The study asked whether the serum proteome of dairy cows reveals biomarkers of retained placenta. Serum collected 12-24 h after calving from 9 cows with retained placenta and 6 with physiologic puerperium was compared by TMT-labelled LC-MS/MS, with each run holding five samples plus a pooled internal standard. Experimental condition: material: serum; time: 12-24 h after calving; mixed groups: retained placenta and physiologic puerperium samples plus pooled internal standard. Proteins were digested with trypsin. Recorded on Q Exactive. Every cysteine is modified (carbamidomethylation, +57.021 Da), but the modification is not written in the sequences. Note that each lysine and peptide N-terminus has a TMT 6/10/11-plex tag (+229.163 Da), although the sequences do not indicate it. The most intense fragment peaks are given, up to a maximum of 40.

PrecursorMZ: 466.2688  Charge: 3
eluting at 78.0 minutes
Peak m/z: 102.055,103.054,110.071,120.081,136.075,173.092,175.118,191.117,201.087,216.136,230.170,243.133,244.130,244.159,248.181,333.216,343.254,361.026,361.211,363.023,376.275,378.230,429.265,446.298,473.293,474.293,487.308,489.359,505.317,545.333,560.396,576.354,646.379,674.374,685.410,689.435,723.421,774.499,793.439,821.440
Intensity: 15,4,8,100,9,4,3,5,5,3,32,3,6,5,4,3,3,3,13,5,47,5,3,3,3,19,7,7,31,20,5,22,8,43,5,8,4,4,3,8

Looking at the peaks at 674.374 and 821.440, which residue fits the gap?
That is a gap of 147.066, so it matches phenylalanine (F) (residue mass 147.068).

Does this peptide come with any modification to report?
No, none to report.

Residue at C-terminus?
K, that is, lysine.

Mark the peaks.
mz,ion
376.275,y1
505.317,y2
576.354,y3
723.421,y4
361.211,b1
474.293,b2
545.333,b3
674.374,b4
821.440,b5
487.308,y2-H2O
244.159,y2-H2O++
333.216,a1
446.298,a2
646.379,a4
173.092,AE-CO internal
201.087,AE internal
102.055,Imm-E
120.081,Imm-F
230.170,cleaved tag

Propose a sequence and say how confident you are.
MIAEFAEK, probability 99%

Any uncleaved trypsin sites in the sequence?
None were missed.

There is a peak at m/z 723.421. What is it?
The peak at m/z 723.421 is y4: the last 4 residues (FAEK), charge 1+.

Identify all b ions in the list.
b1, b2, b3, b4 and b5.